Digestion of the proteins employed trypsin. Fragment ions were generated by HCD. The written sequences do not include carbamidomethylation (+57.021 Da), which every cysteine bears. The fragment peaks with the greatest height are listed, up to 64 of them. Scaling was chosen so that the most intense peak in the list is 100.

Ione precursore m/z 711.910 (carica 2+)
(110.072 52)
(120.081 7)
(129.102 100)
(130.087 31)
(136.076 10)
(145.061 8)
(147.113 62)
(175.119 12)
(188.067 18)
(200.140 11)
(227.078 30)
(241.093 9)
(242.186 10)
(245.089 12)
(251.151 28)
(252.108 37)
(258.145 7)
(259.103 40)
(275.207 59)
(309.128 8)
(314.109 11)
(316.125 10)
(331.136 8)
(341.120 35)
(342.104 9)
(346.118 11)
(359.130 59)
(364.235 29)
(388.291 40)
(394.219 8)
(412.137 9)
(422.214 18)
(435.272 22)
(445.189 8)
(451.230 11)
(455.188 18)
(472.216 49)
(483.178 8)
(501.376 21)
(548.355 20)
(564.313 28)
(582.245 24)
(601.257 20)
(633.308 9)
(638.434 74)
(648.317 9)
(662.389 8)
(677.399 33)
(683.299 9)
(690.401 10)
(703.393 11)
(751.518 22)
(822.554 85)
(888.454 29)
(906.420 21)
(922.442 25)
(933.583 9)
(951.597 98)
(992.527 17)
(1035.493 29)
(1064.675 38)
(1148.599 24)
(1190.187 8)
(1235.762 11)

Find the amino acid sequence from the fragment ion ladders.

Since the precursor at m/z 711.910 has charge 2+, its neutral mass is 1421.805 Da.

y series, read from the C-terminus, beginning at water plus a proton (19.018):
y1 147.113: +128.095 = K
y2 275.207: +128.094 = K
y3 388.291: +113.084 = L/I
y4 501.376: +113.085 = L/I
y5 638.434: +137.058 = H
y6 751.518: +113.084 = L/I
y7 822.554: +71.036 = A
y8 951.597: +129.043 = E
y9 1064.675: +113.078 = L/I
Last y ion to whole peptide (MH+): 358.14 = a stretch of undetermined residues

b series, N-terminal residue first, counted from a proton (1.007):
b 188.067: +187.060 = a stretch of undetermined residues
b 245.089: +57.022 = G
b 359.130: +114.041 = N
b 472.216: +113.086 = L/I
b 601.257: +129.041 = E
b 922.442: +321.185 = a stretch of undetermined residues
b 1148.599: +226.157 = perhaps L/I + L/I
Last b ion to whole peptide (MH+, less water): 256.20 = perhaps K + K

Result: <gap 187.060>GNLEALHLLKK, incomplete where a mass is shown. L stands for leucine or isoleucine, which have the same mass.

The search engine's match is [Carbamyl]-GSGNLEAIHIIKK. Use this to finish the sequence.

187.060 = [Carbamyl]-GS (calculated 187.059)
The peptide's calculated mass is 1421.799 Da.

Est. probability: 0.99
Interpreted peaks:
imm. H	110.072
y1-H2O	129.102
y1-NH3	130.087
internal SG	145.061
y1	147.113
b2	188.067
b3-H2O	227.078
internal SGN-H2O	241.093
internal IK	242.186
b3	245.089
internal IH	251.151
internal SGN	259.103
y2	275.207
a4	331.136
b4-H2O	341.120
b4-NH3	342.104
b4	359.130
internal IHI	364.235
y3	388.291
internal AIHI	435.272
internal EAIH	451.230
b5-NH3	455.188
b5	472.216
y4	501.376
b6	601.257
y5	638.434
p-NH3^2	703.393
y6	751.518
y7	822.554
b9	922.442
y8-H2O	933.583
y8	951.597
y9	1064.675
b11	1148.599